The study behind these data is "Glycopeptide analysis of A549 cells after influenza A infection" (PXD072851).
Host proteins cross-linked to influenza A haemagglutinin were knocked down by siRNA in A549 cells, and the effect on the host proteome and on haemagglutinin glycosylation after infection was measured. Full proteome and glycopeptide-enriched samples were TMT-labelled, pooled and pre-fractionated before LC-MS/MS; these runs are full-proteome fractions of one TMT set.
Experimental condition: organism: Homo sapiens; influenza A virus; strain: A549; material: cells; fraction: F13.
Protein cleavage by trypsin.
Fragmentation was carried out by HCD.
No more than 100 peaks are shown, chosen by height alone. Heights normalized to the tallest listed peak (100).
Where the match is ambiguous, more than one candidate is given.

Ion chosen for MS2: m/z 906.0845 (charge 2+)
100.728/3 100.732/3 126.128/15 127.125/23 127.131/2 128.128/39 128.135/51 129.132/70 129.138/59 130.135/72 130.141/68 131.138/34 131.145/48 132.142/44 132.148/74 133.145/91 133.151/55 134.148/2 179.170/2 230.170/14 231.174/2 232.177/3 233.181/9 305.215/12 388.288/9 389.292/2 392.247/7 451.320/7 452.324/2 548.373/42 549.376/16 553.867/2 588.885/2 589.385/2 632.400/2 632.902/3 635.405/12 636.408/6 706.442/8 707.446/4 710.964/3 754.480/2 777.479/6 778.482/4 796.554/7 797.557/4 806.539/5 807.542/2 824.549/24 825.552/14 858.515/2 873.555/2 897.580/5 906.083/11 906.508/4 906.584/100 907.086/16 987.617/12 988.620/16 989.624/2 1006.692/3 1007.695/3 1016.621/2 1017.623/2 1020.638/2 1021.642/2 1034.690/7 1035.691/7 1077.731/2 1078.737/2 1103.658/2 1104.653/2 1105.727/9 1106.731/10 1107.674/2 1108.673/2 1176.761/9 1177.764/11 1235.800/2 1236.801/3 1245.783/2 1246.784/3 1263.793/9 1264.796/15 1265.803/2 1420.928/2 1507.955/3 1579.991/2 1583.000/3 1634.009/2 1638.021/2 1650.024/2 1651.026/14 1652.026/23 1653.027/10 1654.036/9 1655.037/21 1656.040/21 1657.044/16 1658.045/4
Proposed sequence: [TMTpro]-SK[TMTpro]PLAASPK[TMTpro] (99%)
Modified residues: a TMTpro tag on the N-terminus, a TMTpro tag on K2 and a TMTpro tag on K9; Elemental formula: C64[13C]21H146N14[15N]6O21; Error: +2.6 ppm; Explained intensity: 75%; Measured neutral mass: 1810.154 Da; Residues whose order the peaks leave open: P3-L4
Assignments: 451.320: y1, 548.373: y2, 635.405: y3, 706.442: y4, 777.479: y5, 987.617: y7, 392.247: b1, 824.549: b2, 1034.690: b4, 1105.727: b5, 1176.761: b6, 588.885: b6++, 1263.793: b7, 632.400: b7++, 806.539: b2-H2O, 1245.783: b7-H2O, 796.554: a2, 1006.692: a4, 1077.731: a5, 1235.800: a7, 906.083: precursor++, 305.215: whole tag, 126.128: reporter ion, 127.125: reporter ion, 127.131: reporter ion, 128.128: reporter ion, 128.135: reporter ion, 129.132: reporter ion, 129.138: reporter ion, 130.135: reporter ion, 130.141: reporter ion, 131.138: reporter ion, 131.145: reporter ion, 132.142: reporter ion, 132.148: reporter ion, 133.145: reporter ion, 133.151: reporter ion, 134.148: reporter ion, 452.324: y1 13C, 549.376: y2 13C, 589.385: b6++ 13C, 636.408: y3 13C, 707.446: y4 13C, 778.482: y5 13C, 797.557: a2 13C, 807.542: b2-H2O 13C, 825.552: b2 13C, 988.620: y7 13C, 989.624: y7 13C2, 1007.695: a4 13C, 1035.691: b4 13C, 1078.737: a5 13C, 1106.731: b5 13C, 1177.764: b6 13C